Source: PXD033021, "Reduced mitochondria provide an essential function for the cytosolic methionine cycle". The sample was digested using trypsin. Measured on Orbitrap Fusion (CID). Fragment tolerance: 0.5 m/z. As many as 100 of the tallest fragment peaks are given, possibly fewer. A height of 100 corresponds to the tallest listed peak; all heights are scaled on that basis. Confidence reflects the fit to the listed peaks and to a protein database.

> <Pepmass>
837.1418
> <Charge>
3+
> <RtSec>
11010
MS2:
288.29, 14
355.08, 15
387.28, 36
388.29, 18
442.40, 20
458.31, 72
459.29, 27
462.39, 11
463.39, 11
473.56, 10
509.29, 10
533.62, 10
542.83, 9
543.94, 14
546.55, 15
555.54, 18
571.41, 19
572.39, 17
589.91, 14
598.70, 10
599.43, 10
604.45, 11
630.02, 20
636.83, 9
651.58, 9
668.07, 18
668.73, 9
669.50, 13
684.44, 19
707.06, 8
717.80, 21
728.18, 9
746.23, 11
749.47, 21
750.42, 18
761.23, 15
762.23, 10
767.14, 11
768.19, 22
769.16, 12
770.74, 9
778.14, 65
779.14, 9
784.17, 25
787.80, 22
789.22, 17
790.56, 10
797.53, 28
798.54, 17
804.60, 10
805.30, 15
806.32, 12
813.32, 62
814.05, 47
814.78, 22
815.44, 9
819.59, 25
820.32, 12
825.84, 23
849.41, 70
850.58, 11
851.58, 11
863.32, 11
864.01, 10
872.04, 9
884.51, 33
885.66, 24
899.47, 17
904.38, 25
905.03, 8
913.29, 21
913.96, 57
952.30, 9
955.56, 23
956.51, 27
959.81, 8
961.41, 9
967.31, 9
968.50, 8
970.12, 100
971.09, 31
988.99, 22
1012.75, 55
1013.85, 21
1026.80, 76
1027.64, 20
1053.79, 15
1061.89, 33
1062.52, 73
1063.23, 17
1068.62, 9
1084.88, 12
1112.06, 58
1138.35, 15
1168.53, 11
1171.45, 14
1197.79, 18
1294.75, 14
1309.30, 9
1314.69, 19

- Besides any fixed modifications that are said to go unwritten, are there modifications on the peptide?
  Yes, the peptide is modified: a TMT 6/10/11-plex tag on the N-terminus.

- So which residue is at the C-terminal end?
  Arginine, written R.

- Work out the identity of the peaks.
    288.29 y(2)
  387.28 y(3)
  458.31 y(4)
  571.41 y(5)
  684.44 y(6)
  884.51 y(8)
  955.56 y(9)
  1012.75 y(10)
  442.40 b(2)
  797.53 b(5)
  749.47 b(12)++
  778.14 b(13)++
  849.41 b(15)++
  913.96 b(16)++
  970.12 b(17)++
  1026.80 b(18)++
  1062.52 b(19)++
  1112.06 b(20)++
  1294.75 b(10)-NH3
  813.32 b(14)++ or y(7)
  459.29 y(4) iso1
  798.54 b(5) iso1
  1013.85 y(10) iso1

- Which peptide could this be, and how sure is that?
  [TMT6plex]-VLLLEGNDIDDAGAAELLAVLR (0.99)